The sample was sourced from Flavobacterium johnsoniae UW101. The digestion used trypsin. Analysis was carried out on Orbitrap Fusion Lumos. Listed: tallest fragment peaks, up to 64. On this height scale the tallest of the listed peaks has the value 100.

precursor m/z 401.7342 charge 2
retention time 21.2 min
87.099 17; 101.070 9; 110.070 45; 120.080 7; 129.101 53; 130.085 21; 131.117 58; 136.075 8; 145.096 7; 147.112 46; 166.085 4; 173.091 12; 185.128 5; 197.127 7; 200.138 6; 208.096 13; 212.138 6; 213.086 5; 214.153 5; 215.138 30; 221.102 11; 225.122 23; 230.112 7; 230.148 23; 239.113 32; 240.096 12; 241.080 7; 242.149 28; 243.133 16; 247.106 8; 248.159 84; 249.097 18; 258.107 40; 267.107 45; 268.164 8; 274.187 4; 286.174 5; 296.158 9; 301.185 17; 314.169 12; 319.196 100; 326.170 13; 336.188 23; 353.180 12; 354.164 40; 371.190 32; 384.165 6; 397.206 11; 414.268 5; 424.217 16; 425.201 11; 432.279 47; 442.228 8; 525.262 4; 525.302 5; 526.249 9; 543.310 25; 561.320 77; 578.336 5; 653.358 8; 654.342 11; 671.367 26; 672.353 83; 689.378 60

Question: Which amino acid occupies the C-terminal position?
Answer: It is lysine (K).

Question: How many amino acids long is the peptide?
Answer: Its length is 7 residues.

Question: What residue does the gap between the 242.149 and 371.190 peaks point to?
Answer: The residue mass of glutamate (E) is 129.043, which matches the gap of 129.041.

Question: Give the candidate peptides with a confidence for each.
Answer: IQEIATK
Assignment confidence: secure, 99%
Other candidates: n/a

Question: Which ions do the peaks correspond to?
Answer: 147.11 is y1; 248.16 is y2; 319.20 is y3; 432.28 is y4; 561.32 is y5; 689.38 is y6; 242.15 is b2; 371.19 is b3; 129.10 is y1-18; 130.09 is y1-17; 230.15 is y2-18; 301.19 is y3-18; 414.27 is y4-18; 543.31 is y5-18; 671.37 is y6-18; 672.35 is y6-17; 336.19 is y6-18(2+); 225.12 is b2-17; 353.18 is b3-18; 354.16 is b3-17; 214.15 is a2; 145.10 is int AT-28; 173.09 is int AT; 185.13 is int IA; 215.14 is int EI-28; 230.11 is int QE-28; 240.10 is int QE-18; 243.13 is int EI; 258.11 is int QE; 268.16 is int IAT-18; 286.17 is int IAT; 296.16 is int EIA-18; 314.17 is int EIA; 442.23 is int QEIA; 101.07 is imm. Q

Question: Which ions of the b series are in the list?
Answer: b2 and b3.